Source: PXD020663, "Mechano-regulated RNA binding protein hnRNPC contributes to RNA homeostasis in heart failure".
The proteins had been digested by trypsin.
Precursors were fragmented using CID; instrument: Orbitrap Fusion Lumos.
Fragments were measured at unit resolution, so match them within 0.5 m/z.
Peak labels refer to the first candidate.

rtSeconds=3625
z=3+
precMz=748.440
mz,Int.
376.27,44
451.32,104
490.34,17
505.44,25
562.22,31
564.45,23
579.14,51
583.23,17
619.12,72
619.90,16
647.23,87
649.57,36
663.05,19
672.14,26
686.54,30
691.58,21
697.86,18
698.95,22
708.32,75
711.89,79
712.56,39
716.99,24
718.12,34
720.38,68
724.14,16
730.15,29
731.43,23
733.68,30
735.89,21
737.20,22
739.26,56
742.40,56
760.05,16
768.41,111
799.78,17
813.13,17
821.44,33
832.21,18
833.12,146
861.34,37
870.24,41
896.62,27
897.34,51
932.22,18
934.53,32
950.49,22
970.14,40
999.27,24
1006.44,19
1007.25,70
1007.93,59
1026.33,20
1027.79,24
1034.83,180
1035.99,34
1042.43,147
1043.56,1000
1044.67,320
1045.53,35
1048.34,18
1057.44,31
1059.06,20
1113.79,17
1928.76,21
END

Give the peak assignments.
451.32	y1+ +K[+304.2071]
579.14	y2+ +Q
708.32	y3+ +E
821.44	y4+ +L
950.49	y5+ +E
870.24	y9++
934.53	y10++ +E
376.27	b1+ +[+304.2071]-A
619.12	b3+ +EN
861.34	b5+ +EL
647.23	b6++ +K[+304.2071]
711.89	b7++ +E
768.41	b8++ +L
833.12	b9++ +E
562.22	y2-NH3+
720.38	a4+
742.40	p-H2O+++

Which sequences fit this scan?
[+304.2071]-AENELK[+304.2071]ELEQK[+304.2071] [high]

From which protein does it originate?
Myosin-11 (MYH11, P35749), residues 871 to 881.

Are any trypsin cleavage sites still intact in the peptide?
1, namely after K6.

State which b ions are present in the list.
b1, b3, b5, b6, b7, b8 and b9.